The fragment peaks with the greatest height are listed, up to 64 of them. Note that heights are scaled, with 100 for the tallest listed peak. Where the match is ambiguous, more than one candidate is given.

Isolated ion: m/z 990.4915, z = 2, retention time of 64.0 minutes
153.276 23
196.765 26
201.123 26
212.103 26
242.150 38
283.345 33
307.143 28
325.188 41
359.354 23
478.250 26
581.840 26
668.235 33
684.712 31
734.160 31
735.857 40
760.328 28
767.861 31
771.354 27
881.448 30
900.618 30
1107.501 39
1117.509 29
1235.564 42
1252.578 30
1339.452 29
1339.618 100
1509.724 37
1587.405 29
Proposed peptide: AASLQGLSQQDTTTASLC(+57.02)K (probable)
PTMs: carbamidomethylation on C18
Formula: C80H138N24O32S
Calculated monoisotopic mass: 1978.9630 Da
Precursor mass error: +2.8 ppm
Explained intensity: 40%
Bonds covered: 5 of 18
From protein: Chromosome 17 open reading frame 75 (cunh17orf75, A0A8P4GJ25)
Measured neutral mass: 1978.968 Da
Stretches of unproven order: A1-Q5, G6-L7, Q9-D11, T12-L17, C18-K19
Peak labels: 212.10 is b3-H2O, 307.14 is y2, 325.19 is b4-H2O, 881.45 is y8, 1107.50 is y10-NH3, 1235.56 is y11-NH3, 1252.58 is y11, 1339.62 is y12, 1509.72 is y14

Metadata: The sample material stems from Dicentrarchus labrax. Recorded for this sample: material: liver; time: 85 days of feeding. The proteins had been digested by trypsin. MS/MS acquired on Q Exactive.